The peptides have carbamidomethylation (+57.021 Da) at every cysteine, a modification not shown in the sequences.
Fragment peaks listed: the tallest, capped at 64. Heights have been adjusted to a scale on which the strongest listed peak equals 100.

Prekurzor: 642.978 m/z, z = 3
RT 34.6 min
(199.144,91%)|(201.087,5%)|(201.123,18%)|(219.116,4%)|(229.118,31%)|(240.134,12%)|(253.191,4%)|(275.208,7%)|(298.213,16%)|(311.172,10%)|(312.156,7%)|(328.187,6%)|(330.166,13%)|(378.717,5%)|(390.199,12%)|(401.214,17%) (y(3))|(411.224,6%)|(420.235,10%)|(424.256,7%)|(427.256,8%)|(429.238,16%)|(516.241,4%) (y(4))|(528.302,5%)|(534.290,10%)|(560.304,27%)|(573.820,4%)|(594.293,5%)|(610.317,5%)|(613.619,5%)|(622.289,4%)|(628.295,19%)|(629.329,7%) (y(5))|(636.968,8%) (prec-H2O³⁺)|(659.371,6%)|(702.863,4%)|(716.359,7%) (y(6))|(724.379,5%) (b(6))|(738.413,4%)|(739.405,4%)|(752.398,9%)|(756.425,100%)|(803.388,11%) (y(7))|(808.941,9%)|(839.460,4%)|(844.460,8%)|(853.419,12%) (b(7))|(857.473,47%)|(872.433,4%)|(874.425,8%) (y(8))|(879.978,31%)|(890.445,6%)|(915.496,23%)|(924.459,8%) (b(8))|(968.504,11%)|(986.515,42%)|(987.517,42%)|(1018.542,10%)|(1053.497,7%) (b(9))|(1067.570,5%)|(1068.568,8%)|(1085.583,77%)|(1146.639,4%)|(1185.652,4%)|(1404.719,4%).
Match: GRVTFYEAEASSIDPER
Reliability: 0.90
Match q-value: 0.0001 | Organism: Chaetomium thermophilum | Precursor neutral mass: 1925.912 Da | Order not shown by the fragments: G1-Y6, P15-R17

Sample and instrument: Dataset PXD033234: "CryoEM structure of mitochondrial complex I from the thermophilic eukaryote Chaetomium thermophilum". Sample: Thermochaetoides thermophila. Conditions of this sample: material: purified mitochondrial complex I. Digestion protease: trypsin. The mass spectrometer used was Orbitrap Fusion Lumos, with HCD as the fragmentation method.